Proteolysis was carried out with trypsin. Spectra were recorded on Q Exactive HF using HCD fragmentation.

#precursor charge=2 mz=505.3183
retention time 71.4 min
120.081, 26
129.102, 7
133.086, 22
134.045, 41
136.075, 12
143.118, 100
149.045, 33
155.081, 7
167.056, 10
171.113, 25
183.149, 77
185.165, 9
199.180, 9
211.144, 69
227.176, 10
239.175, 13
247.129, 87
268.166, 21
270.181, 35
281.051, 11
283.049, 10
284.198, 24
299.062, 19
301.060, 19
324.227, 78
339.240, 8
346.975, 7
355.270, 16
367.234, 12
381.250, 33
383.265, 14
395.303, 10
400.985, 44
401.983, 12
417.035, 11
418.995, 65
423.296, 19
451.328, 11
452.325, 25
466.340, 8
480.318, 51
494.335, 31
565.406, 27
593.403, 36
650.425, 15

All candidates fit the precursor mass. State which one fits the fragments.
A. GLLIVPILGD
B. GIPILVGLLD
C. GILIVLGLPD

B

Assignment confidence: firm
Annotation:
y1	134.05
y2	247.13
b2	171.11
b3	268.17
b4	381.25
b5	494.34
b6	593.40
b7	650.43
a2	143.12
a5	466.34
a6	565.41
internal LVG	270.18
internal GLL	284.20
internal IPI	324.23
internal ILVG	383.27
internal PILV	423.30
internal PILVG	480.32